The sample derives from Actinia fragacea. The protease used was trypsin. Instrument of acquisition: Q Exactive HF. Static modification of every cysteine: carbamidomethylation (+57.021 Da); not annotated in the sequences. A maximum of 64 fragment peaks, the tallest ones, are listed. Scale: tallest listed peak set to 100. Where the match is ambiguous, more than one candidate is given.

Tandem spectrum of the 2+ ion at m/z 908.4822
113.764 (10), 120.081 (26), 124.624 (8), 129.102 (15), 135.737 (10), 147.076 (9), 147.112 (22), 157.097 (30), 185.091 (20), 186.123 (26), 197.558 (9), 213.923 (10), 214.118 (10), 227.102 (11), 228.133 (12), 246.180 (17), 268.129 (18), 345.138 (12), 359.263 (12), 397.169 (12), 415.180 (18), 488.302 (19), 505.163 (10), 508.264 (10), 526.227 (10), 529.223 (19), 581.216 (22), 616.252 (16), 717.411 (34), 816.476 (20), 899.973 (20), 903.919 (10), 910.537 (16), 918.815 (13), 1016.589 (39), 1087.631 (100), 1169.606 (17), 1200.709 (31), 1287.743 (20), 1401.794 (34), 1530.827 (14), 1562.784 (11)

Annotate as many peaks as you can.
147.112 y1 +K
246.180 y2 +V
359.263 y3 +L
488.302 y4 +E
717.411 y7 +SAA
816.476 y8 +V
1016.589 y10 +SL
1087.631 y11 +A
1200.709 y12 +I
1287.743 y13 +S
1401.794 y14 +N
1530.827 y15 +E
185.091 b2 +SP
415.180 b4 +TE
529.223 b5 +N
616.252 b6 +S
129.102 y1-H2O
268.129 b3-H2O
397.169 b4-H2O
157.097 a2
899.973 precursor-NH3²⁺
345.138 int TEN

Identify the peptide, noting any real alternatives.
SPTENSIASLVSAAELVK
ID confidence: probable
Close rivals: none

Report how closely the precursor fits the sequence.
With a calculated m/z of 908.4886, the error comes to -7.0 ppm.

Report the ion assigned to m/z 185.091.
The peak at m/z 185.091 is b2: the first 2 residues (SP), charge 1+.